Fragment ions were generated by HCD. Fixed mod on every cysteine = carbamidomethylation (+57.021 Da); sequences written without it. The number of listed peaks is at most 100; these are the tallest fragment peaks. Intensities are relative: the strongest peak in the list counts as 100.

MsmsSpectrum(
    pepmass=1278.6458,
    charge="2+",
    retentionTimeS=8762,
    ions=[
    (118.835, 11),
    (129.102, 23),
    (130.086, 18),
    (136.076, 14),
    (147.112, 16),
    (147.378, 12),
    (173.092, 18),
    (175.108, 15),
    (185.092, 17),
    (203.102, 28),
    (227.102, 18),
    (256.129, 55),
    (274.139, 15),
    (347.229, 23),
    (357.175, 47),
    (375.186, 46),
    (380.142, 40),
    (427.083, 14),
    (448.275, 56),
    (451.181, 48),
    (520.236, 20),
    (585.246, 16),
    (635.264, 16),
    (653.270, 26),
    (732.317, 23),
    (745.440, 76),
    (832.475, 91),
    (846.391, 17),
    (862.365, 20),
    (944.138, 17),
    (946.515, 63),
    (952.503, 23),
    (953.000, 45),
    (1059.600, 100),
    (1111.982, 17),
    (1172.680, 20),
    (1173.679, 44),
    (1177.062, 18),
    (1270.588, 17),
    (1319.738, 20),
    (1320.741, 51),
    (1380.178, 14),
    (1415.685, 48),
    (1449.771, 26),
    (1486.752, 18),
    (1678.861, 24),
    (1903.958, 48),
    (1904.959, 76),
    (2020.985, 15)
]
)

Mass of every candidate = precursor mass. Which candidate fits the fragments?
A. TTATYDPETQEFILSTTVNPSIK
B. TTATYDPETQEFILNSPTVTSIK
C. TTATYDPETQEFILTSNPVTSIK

Answer: B

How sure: very high, 99%
Peak assignments: y10+ = 1059.600, y8+ = 832.475, y7+ = 745.440, y9+ = 946.515, y4+ = 448.275, b3-H2O+ = 256.129, internal ATYD = 451.181, b4-H2O+ = 357.175, b4+ = 375.186, y17++ isotope = 953.000, internal TYD = 380.142, b2+ = 203.102, b6+ = 653.270, y17++ = 952.503, y1-H2O+ = 129.102, b7-H2O+ = 732.317, y3+ = 347.229, b5-H2O+ = 520.236, y12+ = 1319.738, y11+ = 1172.680, internal PE = 227.102, y1-NH3+ = 130.086, internal TA = 173.092, b2-H2O+ = 185.092, y1+ = 147.112, internal PETQE = 585.246, b6-H2O+ = 635.264, a2+ = 175.108, b3+ = 274.139, imm. Y = 136.076